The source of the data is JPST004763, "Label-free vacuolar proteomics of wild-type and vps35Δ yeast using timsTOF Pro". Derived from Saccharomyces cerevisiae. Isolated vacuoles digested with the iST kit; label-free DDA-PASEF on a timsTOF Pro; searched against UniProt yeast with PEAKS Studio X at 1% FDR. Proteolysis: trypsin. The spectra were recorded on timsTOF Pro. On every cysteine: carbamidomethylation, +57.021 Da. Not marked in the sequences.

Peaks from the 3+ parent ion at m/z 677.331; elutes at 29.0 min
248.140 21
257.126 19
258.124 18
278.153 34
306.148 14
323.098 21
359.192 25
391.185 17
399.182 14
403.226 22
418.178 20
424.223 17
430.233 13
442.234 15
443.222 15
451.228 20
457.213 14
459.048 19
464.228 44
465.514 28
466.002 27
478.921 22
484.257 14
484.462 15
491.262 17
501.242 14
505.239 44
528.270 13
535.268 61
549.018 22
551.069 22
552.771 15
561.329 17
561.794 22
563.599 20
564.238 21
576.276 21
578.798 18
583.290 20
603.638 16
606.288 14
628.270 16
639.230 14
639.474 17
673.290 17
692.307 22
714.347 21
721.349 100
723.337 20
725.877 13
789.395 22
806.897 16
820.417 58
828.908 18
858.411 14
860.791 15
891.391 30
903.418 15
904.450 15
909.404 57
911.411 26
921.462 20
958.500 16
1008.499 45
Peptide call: DAFTQQFAISTVWAWMK
Confidence: 99%
Elemental formula: C96H136N22O25S | Bonds covered: 8 of 16 | Order taken from the database: D1-A8, M16-K17
Fragment matches:
y2: 278.153
a3: 306.148
y3: 464.228
internal FTQQ: 505.239
y4: 535.268
b6-H2O: 673.290
y5: 721.349
y13-H2O²⁺: 789.395
y6: 820.417
b8-H2O: 891.391
b8: 909.404
y7: 921.462
y8: 1008.499